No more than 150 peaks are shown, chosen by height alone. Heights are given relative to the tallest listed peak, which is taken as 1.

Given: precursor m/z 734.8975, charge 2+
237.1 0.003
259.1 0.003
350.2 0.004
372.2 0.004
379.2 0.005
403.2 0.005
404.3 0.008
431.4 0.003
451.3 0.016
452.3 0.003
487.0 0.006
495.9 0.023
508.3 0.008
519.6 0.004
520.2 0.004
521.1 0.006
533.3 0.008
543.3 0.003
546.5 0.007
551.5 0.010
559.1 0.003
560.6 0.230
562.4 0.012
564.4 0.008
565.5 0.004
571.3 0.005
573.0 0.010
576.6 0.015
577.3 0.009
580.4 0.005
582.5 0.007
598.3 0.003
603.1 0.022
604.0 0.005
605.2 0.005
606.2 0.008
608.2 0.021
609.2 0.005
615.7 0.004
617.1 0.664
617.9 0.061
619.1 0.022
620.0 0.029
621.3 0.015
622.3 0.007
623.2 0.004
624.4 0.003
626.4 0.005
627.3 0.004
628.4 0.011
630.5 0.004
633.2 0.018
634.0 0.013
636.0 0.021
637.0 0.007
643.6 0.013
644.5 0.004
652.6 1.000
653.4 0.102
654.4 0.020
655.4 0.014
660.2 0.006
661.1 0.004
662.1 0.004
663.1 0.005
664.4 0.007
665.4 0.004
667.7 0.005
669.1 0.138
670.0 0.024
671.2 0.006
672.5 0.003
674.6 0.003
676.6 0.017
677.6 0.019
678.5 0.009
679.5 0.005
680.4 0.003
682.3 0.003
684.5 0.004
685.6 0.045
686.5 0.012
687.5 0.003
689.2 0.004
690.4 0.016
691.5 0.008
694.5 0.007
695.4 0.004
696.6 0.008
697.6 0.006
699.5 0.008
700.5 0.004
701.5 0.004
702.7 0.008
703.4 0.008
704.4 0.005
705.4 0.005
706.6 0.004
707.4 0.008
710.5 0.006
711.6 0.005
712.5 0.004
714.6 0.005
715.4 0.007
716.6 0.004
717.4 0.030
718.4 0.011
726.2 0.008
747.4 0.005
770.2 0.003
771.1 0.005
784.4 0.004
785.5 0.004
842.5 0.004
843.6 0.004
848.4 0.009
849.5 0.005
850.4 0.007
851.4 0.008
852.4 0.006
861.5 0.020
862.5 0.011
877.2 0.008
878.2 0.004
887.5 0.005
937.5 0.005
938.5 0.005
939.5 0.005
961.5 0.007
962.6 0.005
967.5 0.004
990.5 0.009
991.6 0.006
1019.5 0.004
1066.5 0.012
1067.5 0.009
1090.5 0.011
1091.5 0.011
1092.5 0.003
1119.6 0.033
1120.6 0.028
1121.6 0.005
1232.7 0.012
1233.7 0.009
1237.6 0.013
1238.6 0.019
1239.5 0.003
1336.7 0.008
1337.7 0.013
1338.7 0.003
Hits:
  [+304.2071]-VESLQEEIAF (likely)
Measured neutral mass: 1467.780 Da
Peak labels:
y5 608.2
b5 861.5
b7 1119.6
y5 13C 609.2
b5 13C 862.5
b7 13C 1120.6

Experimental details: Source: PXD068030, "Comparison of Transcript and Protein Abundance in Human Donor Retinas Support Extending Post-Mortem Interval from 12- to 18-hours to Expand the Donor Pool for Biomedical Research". The specimen is from Homo sapiens. Recorded for this sample: material: retina (macular punch inferior to fovea); mixed in multiplex: post-mortem interval 12 h and 18 h, 7 donors; fraction: high pH fraction 20% acetonitrile. Digestion was done with trypsin. The instrument was Orbitrap Eclipse, and the fragmentation method was CID. Fragment masses are of low resolution, good to about 0.5 m/z.